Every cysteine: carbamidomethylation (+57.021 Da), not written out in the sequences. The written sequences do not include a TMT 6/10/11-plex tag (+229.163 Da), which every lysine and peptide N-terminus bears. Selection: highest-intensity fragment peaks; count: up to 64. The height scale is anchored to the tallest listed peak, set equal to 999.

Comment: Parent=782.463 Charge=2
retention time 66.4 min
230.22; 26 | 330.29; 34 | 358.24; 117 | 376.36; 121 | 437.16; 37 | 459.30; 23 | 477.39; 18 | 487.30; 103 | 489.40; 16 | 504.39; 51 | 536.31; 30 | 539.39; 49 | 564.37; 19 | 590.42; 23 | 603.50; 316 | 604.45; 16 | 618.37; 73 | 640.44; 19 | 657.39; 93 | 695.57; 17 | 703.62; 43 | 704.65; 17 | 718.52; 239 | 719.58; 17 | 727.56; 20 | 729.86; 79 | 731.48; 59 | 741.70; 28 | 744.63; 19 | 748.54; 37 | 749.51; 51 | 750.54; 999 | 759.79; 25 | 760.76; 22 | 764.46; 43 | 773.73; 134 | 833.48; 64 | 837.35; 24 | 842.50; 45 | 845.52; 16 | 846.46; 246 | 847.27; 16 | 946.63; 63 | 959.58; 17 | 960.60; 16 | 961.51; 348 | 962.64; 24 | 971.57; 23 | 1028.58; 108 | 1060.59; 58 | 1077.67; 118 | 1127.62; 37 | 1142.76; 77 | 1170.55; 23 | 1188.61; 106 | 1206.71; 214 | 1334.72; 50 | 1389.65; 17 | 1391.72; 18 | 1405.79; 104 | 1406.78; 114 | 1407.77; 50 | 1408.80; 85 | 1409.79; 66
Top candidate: QPM[+15.9949]TLGTITK
ID confidence: 99%
Formula: C63[13C]8H124N14[15N]2O20S
Source protein: BCAS3 microtubule associated cell migration factor (BCAS3, Q9H6U6)
Position in protein: 534-543
Organism: Homo sapiens
Measured neutral mass: 1562.911 Da
Explained peaks:
330.29 a1
358.24 b1
376.36 y1
437.16 b2-18
459.30 y2-18
477.39 y2
590.42 y3
603.50 y9(2+)
703.62 b4
704.65 b4 iso1
731.48 y5-17
748.54 y5
773.73 p-18(2+)
946.63 a7
1170.55 b9-18
1188.61 b9
1206.71 y9

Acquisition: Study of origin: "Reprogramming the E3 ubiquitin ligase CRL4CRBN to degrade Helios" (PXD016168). The sample was taken from Homo sapiens. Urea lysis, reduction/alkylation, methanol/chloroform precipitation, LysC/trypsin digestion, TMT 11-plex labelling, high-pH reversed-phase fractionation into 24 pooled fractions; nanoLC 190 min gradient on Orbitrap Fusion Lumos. The sample: run type: fraction series; strain: Jurkat; material: cells; health: T-cell acute lymphoblastic leukemia cell line; time: 4 hours; tmt channels: vehicle (DMSO) x3, ALV1 1 µM, ALV2 1 µM; fraction: 24. Proteolysis was carried out with trypsin. The measurements used Orbitrap Fusion Lumos as the mass spectrometer and CID for fragmentation. The fragment scans are low resolution (about ±0.5 m/z).